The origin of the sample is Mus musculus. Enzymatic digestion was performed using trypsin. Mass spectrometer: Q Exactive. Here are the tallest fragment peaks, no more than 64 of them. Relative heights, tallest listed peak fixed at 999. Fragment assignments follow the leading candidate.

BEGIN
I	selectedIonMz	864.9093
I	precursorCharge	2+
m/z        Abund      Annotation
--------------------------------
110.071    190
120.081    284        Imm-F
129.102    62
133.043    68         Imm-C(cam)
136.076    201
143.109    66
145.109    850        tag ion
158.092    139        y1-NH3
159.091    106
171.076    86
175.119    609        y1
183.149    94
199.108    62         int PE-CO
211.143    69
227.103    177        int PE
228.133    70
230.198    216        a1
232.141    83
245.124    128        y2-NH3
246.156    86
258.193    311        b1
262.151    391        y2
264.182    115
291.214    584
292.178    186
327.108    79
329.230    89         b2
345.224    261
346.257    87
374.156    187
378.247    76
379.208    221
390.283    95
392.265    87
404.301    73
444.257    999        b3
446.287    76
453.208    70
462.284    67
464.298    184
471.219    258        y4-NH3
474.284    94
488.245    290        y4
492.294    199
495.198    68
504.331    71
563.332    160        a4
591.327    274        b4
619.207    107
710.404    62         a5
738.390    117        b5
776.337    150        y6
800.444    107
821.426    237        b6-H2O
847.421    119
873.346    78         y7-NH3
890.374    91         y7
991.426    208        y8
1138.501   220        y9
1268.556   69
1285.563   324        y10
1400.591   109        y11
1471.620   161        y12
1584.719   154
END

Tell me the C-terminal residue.
Arginine (R)

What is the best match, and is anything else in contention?
[iTRAQ4plex]-LADFFTNC[Carbamidomethyl]QPESR
P(correct): 99%
Runners-up: none in contention

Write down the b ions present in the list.
b1, b2, b3, b4 and b5.

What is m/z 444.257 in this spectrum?
The peak at m/z 444.257 belongs to b3, i.e. the first 3 residues (LAD), charge 1+.